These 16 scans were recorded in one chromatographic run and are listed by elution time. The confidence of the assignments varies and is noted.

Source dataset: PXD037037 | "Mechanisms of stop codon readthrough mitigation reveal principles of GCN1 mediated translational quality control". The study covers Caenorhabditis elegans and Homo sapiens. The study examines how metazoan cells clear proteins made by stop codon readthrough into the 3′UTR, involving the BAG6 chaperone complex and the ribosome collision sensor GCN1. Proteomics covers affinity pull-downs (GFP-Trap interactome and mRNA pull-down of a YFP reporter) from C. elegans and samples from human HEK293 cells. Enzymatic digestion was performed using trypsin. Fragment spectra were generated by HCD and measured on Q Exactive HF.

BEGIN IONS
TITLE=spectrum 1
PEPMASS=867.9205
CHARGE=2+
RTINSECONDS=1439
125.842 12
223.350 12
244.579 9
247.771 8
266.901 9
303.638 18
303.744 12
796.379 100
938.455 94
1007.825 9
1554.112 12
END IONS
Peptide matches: unidentified

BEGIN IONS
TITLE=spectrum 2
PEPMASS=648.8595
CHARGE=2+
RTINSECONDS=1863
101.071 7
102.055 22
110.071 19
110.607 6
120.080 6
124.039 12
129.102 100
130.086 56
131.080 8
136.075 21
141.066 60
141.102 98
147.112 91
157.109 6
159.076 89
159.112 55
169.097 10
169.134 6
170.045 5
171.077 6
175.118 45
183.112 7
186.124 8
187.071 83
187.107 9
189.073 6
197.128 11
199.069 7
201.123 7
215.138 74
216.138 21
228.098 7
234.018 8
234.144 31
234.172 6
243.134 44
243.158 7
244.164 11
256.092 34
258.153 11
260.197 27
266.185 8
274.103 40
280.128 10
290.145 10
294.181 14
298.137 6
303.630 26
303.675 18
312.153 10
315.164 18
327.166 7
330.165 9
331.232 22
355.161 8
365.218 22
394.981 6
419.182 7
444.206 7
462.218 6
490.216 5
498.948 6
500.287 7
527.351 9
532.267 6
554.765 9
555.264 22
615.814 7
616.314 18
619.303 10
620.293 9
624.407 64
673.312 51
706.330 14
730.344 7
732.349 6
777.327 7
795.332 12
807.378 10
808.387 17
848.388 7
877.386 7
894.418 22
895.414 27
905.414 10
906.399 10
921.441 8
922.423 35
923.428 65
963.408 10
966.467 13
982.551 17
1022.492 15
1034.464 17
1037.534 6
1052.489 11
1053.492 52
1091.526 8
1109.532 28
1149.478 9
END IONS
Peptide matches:
1. K[Carbamidomethyl]EETQPPVALK (favoured)
Peak labels: immonium Q (101.07), immonium E (102.06), y1-18 (129.10), y1-17 (130.09), y1 (147.11), y2 (260.20), b2-17 (298.14), b2 (315.16), y3 (331.23), b3 (444.21), y5 (527.35), y6 (624.41), b5 (673.31), y9 (982.55)

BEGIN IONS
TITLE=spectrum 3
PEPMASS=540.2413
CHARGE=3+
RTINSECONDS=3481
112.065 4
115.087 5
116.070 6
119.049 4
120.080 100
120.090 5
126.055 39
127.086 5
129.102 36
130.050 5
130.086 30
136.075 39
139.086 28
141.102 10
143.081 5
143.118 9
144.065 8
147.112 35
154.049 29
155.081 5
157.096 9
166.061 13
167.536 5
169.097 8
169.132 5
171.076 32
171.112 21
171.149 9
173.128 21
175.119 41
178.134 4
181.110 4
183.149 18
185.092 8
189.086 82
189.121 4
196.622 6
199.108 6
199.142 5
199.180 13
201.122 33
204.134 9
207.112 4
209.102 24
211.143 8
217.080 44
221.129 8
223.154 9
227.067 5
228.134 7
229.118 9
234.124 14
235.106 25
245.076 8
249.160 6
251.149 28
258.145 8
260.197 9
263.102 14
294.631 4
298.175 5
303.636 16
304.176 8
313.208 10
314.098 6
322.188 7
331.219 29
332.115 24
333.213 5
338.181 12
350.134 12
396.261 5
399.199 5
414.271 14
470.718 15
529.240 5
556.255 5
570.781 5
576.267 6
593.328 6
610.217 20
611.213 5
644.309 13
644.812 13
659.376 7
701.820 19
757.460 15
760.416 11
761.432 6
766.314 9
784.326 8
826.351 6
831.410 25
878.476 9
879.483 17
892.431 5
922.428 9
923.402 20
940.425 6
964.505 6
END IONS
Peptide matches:
1. SEDFSLPAYM[Dioxidation]DRR (probable)
Monoisotopic mass: 1617.7093 Da
Explained intensity: 35%
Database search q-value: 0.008
Protein: Cytochrome c oxidase subunit 4 isoform 1, mitochondrial (COX4I1, P13073)
Protein positions: 30-42
Species: Homo sapiens
Peak labels: immonium F (120.08), immonium Y (136.08), y1 (175.12), a2 (189.09), b2 (217.08), int SLP (298.18), y2-18 (313.21), b3-18 (314.10), y2 (331.22), int DFS (350.13), y7(2+) (470.72), y9(2+) (570.78), int PAYM[Dioxidation]D (610.22), y10(2+) (644.31), y10(2+) M+1 (644.81), y11(2+) (701.82), int PAYM[Dioxidation]DR (766.31), y6-17 (826.35), y7-18 (922.43), y7-17 (923.40), y7 (940.43)

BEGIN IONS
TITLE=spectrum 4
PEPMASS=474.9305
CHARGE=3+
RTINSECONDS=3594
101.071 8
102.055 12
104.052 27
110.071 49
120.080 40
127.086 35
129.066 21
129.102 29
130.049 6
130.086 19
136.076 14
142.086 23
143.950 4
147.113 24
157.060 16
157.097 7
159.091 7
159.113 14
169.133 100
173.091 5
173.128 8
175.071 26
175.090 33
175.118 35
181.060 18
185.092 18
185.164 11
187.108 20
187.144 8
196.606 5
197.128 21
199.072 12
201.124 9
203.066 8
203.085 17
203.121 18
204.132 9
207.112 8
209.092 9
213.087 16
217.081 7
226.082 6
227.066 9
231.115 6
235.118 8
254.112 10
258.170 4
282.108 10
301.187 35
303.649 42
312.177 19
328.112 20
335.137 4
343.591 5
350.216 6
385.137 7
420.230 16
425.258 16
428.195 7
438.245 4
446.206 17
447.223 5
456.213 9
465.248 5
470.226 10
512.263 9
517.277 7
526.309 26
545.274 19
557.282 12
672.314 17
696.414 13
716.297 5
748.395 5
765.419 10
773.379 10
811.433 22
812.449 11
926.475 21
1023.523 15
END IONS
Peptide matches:
1. K[Carboxymethyl]QMVIDVLHPGK (favoured)
Peak labels: immonium Q (101.07), immonium M (104.05), immonium H (110.07), y1-18 (129.10), y1-17 (130.09), y1 (147.11), a1 (159.11), y2-17 (187.11), y2 (204.13), y3 (301.19), int VLH (350.22), b3-18 (428.20), y4 (438.25), b3 (446.21), int DVLH (465.25), a4 (517.28), b4 (545.27), y7-17 (748.40), y7 (765.42), b6 (773.38)

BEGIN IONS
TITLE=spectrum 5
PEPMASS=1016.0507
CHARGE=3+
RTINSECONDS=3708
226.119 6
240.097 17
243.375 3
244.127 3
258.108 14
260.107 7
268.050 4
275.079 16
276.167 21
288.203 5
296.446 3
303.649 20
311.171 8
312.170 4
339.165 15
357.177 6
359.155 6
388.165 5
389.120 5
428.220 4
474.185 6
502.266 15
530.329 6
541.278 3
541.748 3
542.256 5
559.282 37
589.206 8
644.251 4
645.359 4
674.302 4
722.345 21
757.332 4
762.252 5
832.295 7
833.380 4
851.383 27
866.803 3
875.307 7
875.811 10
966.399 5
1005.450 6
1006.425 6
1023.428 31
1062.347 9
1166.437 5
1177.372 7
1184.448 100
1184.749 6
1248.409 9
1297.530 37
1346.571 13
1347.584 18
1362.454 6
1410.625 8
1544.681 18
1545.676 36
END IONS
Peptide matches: unassigned

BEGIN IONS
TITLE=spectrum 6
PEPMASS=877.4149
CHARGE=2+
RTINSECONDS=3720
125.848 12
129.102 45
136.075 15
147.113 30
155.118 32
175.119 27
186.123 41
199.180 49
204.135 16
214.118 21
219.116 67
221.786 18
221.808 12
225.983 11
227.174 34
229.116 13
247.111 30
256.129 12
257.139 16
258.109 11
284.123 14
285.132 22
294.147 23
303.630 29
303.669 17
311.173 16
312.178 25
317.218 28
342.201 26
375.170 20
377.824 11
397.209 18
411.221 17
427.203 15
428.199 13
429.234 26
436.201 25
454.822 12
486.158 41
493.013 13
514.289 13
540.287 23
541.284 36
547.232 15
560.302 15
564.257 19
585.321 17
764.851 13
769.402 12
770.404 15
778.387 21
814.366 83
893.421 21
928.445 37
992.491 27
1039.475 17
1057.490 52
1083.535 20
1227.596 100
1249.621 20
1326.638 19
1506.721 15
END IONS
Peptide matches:
1. M[Oxidation]VQEGSLVDTLQSSDK as its M+1 isotope (secure)
Monoisotopic mass: 1751.8247 Da
Explained intensity: 26%
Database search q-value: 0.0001
Protein: Centriole and centriolar satellite protein OFD1 (OFD1, O75665)
Protein positions: 981-996
Species: Homo sapiens
Peak labels: y1-18 (129.10), y1 (147.11), a2 (219.12), b2 (247.11), b3-64 (311.17), b3 (375.17), int LVDT (429.23), y4 (436.20), y5-17 (547.23), y5 (564.26), y7 (778.39), y8 (893.42), y9 (992.49), y12 (1249.62), y14 (1506.72)

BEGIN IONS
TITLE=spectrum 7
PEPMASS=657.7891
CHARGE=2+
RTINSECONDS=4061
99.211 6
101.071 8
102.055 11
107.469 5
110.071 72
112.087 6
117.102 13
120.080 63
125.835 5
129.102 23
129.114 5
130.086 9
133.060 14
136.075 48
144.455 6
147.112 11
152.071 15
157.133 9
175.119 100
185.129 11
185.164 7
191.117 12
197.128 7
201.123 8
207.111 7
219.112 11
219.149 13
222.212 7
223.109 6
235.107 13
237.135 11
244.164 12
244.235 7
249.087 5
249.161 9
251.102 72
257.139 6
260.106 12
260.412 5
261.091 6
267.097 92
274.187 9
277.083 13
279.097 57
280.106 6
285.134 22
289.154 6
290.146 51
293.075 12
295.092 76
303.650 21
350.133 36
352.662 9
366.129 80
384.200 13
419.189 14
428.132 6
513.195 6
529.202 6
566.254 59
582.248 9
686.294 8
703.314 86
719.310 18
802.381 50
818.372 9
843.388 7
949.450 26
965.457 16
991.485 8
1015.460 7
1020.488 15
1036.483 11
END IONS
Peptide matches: no reliable match

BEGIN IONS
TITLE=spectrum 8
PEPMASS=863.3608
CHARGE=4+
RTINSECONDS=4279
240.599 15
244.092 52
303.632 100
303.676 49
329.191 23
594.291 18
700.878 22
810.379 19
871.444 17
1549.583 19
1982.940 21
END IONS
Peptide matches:
1. DQMESTLNYEDHC[Carbamidomethyl]FSGHATM[Oxidation]HAENLWPGR as its M+1 isotope (outside chance)
2. DQM[Oxidation]ESTLNYEDHC[Carbamidomethyl]FSGHATMHAENLWPGR as its M+1 isotope (outside chance)
3. DQM[Oxidation]ESTLN[Deamidated]YEDHC[Carbamidomethyl]FSGHATMHAENLWPGR (outside chance)
Peak labels (first sequence): b2 (244.09), y3 (329.19), y7 (871.44)

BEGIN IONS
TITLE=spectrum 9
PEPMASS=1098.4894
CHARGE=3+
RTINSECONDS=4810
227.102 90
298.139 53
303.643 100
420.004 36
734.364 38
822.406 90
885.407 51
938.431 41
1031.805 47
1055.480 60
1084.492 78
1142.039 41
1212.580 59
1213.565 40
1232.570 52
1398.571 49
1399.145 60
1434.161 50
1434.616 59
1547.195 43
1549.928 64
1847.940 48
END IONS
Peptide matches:
1. AEPEAGEEQAGDDRDSGGPVLQFDYEAVANR as its M+1 isotope (outside chance)
2. AEPEAGEEQAGDDRDSGGPVLQ[Deamidated]FDYEAVANR (outside chance)
Peak labels (first sequence): b3 (298.14), y7 (822.41), y9 (1084.49), y10 (1212.58)

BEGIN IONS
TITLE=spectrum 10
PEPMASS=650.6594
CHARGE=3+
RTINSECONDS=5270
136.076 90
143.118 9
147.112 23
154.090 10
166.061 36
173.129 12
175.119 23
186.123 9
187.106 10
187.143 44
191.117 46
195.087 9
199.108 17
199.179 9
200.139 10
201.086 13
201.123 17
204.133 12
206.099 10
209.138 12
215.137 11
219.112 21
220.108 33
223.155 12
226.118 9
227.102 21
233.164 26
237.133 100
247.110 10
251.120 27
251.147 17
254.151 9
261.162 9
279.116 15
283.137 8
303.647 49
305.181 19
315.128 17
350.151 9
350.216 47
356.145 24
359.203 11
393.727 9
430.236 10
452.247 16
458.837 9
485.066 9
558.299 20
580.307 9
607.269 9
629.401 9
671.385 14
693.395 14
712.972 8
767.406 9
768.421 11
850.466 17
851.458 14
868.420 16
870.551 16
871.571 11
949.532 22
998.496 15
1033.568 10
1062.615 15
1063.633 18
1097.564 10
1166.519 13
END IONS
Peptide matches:
1. TLDSW[Oxidation]RDEFLIQASPR (outside chance)
Peak labels: y1 (175.12), a2 (187.14), b2 (215.14), y3 (359.20), y4 (430.24), y5 (558.30), y6 (671.39), y12(2+) (767.41), y14(2+) (868.42), b9 (1166.52)

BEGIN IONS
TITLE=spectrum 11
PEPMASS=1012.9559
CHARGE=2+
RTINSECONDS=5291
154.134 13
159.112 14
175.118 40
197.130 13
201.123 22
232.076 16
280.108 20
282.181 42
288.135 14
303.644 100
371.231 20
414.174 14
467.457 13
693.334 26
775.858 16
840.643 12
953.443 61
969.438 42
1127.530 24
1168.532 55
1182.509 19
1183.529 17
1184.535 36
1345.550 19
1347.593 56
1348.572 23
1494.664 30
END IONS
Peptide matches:
1. LSVAC[Carbamidomethyl]FYGGTP[Oxidation]YGGQFER (favoured)
Peak labels: y1 (175.12), b2 (201.12), int AC[Carbamidomethyl] (232.08), b3-18 (282.18), b4 (371.23), y6 (693.33), y8 (969.44), y10 (1127.53), y11 (1184.54), y12 (1347.59), y13 (1494.66)

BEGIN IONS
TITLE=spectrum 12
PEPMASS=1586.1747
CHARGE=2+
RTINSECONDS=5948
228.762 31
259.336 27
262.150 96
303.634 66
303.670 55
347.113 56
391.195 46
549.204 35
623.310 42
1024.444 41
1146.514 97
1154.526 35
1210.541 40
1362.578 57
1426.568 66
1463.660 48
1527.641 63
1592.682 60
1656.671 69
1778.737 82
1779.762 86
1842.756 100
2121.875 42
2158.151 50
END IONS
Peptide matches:
1. WC[Carbamidomethyl]QGIN[Deamidated]NLQDVWETSEGEC[Carbamidomethyl]NVM[Oxidation]LESR (outside chance)
2. WC[Carbamidomethyl]QGINN[Deamidated]LQDVWETSEGEC[Carbamidomethyl]NVM[Oxidation]LESR (outside chance)
3. WC[Carbamidomethyl]QGINNLQDVWETSEGEC[Carbamidomethyl]NVM[Oxidation]LESR as its M+1 isotope (outside chance)
4. WC[Carbamidomethyl]Q[Deamidated]GINNLQDVWETSEGEC[Carbamidomethyl]NVM[Oxidation]LESR (outside chance)
Peak labels (first sequence): y2 (262.15), b2 (347.11), y3 (391.20), y8 (1024.44), y10-64 (1146.51), y10 (1210.54), y12 (1426.57), y13 (1527.64), y14-64 (1592.68), y14 (1656.67), y15 (1842.76)

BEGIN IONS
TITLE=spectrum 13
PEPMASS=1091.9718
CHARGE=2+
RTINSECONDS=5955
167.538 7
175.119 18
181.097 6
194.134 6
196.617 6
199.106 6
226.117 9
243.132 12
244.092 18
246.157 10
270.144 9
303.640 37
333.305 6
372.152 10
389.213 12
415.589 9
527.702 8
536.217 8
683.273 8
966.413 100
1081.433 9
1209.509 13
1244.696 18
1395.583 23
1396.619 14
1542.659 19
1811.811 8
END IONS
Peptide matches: no peptide assigned

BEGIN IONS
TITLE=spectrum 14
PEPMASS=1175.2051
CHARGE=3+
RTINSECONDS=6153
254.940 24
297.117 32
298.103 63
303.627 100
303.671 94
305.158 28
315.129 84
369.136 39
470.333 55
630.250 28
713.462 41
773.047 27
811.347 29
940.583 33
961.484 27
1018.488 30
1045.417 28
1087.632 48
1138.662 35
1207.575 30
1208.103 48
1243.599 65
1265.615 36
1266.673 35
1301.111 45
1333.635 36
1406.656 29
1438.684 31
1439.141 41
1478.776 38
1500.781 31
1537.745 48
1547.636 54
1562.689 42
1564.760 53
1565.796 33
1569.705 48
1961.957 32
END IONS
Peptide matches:
1. GQEAGGFFEDASQYDENLSFQ[Deamidated]DM[Oxidation]NLSRPLLK (favoured)
2. GQEAGGFFEDASQYDENLSFQDM[Oxidation]N[Deamidated]LSRPLLK (outside chance)
Peak labels (first sequence): b3-18 (297.12), b3-17 (298.10), b3 (315.13), b4-17 (369.14), y4 (470.33), b7-17 (630.25), y6 (713.46), y8 (940.58), y16(2+) (961.48), y9 (1087.63), y10-64 (1138.66), y21(2+) (1243.60), y22(2+) (1301.11), y24(2+) (1439.14), y12 (1478.78), y13 (1565.80), y27(2+) (1569.71)

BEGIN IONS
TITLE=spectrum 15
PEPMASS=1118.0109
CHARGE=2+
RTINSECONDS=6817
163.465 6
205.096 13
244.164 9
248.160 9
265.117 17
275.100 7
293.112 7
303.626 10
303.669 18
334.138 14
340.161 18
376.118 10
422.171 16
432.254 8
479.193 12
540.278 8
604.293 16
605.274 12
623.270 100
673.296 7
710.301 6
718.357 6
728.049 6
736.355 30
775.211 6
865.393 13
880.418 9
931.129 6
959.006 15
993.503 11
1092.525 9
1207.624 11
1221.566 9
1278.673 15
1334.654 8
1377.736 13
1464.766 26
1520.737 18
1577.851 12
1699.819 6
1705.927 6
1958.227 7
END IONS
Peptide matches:
1. EYFGAFGEIENIELP[Oxidation]M[Oxidation]DTK (favoured)
Peak labels: int FG (205.10), y2 (248.16), a2 (265.12), b2-18 (275.10), b2 (293.11), int FGE (334.14), int P[Oxidation]M[Oxidation]D (376.12), b3-18 (422.17), b4-18 (479.19), y5 (623.27), y6-18 (718.36), y6 (736.36), y7 (865.39), y9 (1092.53), y10 (1221.57), y11 (1334.65), y13 (1520.74)

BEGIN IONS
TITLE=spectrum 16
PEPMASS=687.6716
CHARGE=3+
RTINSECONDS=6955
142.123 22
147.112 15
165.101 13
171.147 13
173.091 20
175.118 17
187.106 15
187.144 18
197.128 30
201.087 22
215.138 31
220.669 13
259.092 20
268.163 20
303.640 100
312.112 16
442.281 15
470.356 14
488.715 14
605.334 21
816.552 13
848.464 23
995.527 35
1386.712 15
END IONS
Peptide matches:
1. ITAEEMYDIFGK[Carboxymethyl]YGPIR (uncertain)
Peak labels: int TA (173.09), y1 (175.12), a2 (187.14), b2-18 (197.13), int AE (201.09), b2 (215.14), int EE (259.09), b3-18 (268.16), y4 (442.28), y5 (605.33), y7 (848.46), y8 (995.53), y11 (1386.71)